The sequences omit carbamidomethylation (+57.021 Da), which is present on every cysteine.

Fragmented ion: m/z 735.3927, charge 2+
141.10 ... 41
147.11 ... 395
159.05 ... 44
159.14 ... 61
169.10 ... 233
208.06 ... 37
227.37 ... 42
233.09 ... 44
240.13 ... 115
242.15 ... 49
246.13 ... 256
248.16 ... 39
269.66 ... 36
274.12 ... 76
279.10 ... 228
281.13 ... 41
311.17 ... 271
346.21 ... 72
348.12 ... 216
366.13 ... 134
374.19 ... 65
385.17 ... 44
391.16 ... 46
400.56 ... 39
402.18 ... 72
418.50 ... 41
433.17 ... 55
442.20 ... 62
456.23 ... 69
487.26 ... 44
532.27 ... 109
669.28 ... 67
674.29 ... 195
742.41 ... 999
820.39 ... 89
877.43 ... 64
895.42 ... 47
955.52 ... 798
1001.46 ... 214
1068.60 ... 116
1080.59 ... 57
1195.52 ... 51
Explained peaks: 147.11: y1; 242.15: b3; 246.13: int LC-CO; 274.12: int LC; 311.17: int GGVP; 346.21: y3; 374.19: a4; 402.18: b4; 532.27: y5; 742.41: y7; 955.52: y10; 1068.60: y11
Peptide matches:
* AGLCIGGVPIGEQAK (0.99)
Calculated monoisotopic mass: 1468.7708 Da; Precursor mass error: +0.0 ppm; Backbone bonds with an ion: 7 of 14; Taxon: Caenorhabditis elegans; Neutral mass: 1468.771 Da

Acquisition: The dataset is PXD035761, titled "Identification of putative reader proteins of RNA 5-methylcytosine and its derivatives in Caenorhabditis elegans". The sample was obtained from Caenorhabditis elegans. The sample: material: whole worm lysate, RNA bait pulldown; time: gravid adult; medium: NGM plates with E. coli HB101. Proteins were cut into peptides with trypsin. The spectra were recorded on Q Exactive. These are deconvoluted peaks, so an ion of higher charge, the precursor included, can appear at its 1+ m/z.